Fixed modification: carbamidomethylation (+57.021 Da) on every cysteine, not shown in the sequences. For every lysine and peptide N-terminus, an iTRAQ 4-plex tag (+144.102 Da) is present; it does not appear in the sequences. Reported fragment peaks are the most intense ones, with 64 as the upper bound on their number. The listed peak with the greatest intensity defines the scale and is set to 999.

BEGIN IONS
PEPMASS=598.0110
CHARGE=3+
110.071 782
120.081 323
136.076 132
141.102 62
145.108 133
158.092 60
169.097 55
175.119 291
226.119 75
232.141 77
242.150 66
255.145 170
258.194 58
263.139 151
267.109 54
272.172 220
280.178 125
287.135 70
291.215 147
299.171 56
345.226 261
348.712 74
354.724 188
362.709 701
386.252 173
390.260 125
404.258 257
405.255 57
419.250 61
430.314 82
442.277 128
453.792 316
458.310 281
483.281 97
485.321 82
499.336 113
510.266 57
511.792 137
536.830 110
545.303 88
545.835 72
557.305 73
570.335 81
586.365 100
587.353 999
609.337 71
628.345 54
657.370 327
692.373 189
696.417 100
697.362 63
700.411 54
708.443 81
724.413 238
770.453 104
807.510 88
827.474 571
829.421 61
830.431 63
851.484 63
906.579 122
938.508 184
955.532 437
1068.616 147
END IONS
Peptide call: SLIEHLQGLSQAVPR [very strong]
Theoretical neutral mass: 1791.0125 Da | Error: -0.7 ppm | Share of listed intensity explained: 64% | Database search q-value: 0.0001 | Protein's organism: Mus musculus
Annotated peaks:
mz,ion
110.071,immonium H
145.108,cleaved tag
158.092,y1-NH3
175.119,y1
232.141,b1
242.150,int(LQ)
255.145,y2-NH3
267.109,int(EH)
272.172,y2
287.135,int(SQA)
299.171,int(LQG)
345.226,b2
362.709,b5^2+
419.250,b6^2+
430.314,a3
442.277,y4
458.310,b3
483.281,b7^2+
511.792,b8^2+
570.335,y5
587.353,b4
657.370,y6
696.417,a5
724.413,b5
770.453,y7
827.474,y8
938.508,y9-NH3
955.532,y9
1068.616,y10

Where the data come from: Species of origin: Mus musculus. The sample: material: sperm; itraq mix: Cmtm4 knockout and wild type. Proteolysis was carried out with trypsin. Mass spectrometer: Q Exactive.